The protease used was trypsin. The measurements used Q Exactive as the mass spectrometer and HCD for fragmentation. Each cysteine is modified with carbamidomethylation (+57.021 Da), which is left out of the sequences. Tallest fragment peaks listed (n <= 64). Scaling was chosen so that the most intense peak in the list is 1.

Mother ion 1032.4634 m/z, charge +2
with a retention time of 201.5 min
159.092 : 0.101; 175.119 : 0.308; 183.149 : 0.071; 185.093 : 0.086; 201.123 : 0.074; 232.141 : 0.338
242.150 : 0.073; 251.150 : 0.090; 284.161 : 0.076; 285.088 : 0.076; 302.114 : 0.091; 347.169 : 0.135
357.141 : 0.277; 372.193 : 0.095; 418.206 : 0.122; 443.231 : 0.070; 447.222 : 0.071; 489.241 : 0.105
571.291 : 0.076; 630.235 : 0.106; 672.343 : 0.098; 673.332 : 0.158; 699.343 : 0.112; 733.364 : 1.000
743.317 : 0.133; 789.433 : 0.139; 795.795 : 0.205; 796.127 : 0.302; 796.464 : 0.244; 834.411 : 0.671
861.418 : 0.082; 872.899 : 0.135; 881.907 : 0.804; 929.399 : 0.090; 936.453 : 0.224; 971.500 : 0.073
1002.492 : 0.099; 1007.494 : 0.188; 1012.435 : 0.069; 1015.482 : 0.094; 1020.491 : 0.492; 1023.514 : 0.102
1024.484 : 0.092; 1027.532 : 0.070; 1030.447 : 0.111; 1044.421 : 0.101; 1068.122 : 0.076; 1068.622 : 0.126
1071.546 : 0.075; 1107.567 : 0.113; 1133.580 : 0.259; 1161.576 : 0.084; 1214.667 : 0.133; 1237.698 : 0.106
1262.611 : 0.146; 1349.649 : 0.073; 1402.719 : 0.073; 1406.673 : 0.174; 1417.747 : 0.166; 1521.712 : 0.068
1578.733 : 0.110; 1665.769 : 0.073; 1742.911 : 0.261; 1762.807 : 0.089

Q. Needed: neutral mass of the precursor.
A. From (m/z − 1.00728) × 2 we get 2062.912 Da.

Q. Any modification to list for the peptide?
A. No, none.

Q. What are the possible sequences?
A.
  WDPSGDGSELWTPFAADGR (confidence 99%)

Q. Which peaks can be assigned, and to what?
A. 159.092 imm. W | 175.119 y1 | 185.093 internal PS | 232.141 y2 | 302.114 b2 | 347.169 y3 | 357.141 internal DPSG | 418.206 y4 | 489.241 y5 | 733.364 y7 | 834.411 y8 | 872.899 y17-H2O++ | 881.907 y17++ | 1002.492 y9-H2O | 1020.491 y9 | 1044.421 b10 | 1133.580 y10 | 1262.611 y11 | 1349.649 y12 | 1406.673 y13 | 1521.712 y14 | 1578.733 y15 | 1665.769 y16 | 1762.807 y17

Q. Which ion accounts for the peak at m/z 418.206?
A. Peak m/z 418.206 -> y4: the last 4 residues (ADGR), charge 1+.

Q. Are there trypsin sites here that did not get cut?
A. No site was missed.

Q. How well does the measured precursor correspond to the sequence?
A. Compared with the calculated m/z (1032.4583), the error amounts to +4.9 ppm.